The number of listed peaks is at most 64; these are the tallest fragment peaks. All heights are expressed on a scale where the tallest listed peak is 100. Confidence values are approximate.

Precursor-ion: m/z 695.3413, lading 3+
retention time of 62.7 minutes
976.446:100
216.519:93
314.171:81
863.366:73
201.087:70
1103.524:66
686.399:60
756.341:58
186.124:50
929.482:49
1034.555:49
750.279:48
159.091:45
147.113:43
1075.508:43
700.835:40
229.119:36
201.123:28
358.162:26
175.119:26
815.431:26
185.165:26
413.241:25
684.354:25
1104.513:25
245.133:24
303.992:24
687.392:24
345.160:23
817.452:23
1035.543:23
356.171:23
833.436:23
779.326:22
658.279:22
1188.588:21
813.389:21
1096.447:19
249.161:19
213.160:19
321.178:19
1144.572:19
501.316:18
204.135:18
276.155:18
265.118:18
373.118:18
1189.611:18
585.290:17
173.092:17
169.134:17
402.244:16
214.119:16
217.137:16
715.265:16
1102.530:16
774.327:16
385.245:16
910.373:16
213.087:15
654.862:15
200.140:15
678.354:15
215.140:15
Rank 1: VEEVNLPDC[Carbamidomethyl]VNEGQVQVR 99%
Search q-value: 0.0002
Fragment matches: y1 (175.12) | a2 (201.12) | b2 (229.12) | b3 (358.16) | y3 (402.24) | y4 (501.32) | b6 (684.35) | y6 (686.40) | y12(2+) (700.84) | y7 (815.43) | y8 (929.48) | y10 (1188.59)

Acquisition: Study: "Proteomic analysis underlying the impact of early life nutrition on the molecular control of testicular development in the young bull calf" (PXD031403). Derived from Bos taurus. Recorded for this sample: material: testes parenchyma. Protease used: trypsin. MS/MS on Q Exactive, fragmentation by HCD.